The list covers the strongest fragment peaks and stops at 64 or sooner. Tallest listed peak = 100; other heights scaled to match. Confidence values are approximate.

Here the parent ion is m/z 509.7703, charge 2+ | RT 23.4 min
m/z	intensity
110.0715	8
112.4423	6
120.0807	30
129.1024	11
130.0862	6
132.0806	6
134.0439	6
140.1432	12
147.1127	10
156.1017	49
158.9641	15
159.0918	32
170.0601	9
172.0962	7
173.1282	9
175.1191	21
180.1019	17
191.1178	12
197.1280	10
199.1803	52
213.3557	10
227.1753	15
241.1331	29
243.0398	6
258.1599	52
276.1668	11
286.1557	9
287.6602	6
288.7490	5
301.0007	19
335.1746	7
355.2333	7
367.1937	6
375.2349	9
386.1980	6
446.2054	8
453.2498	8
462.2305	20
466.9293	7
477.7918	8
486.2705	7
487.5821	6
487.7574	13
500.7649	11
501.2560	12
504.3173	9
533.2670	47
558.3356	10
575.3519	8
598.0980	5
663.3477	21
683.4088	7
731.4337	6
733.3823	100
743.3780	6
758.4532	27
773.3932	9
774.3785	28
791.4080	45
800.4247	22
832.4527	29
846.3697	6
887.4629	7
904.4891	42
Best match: WVK[Lactyl]AGETR - 75%
Neutral mass: 1017.526 Da
Annotation:
  159.0918 W immonium
  175.1191 y1
  258.1599 a2
  276.1668 y2
  286.1557 b2
  367.1937 y6(2+)
  462.2305 y4
  486.2705 b3
  500.7649 prec-H2O(2+)
  501.2560 prec-NH3(2+)
  533.2670 y5
  733.3823 y6
  743.3780 b6
  832.4527 y7

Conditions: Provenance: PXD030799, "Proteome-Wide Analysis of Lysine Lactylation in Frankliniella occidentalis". The specimen is from Frankliniella sp. BIOUG14947-G11. Experimental condition: material: whole insect; extract: anti-lactyllysine immunoaffinity enrichment. Enzyme used for proteolysis: trypsin. Instrument = Q Exactive HF; fragmentation = HCD.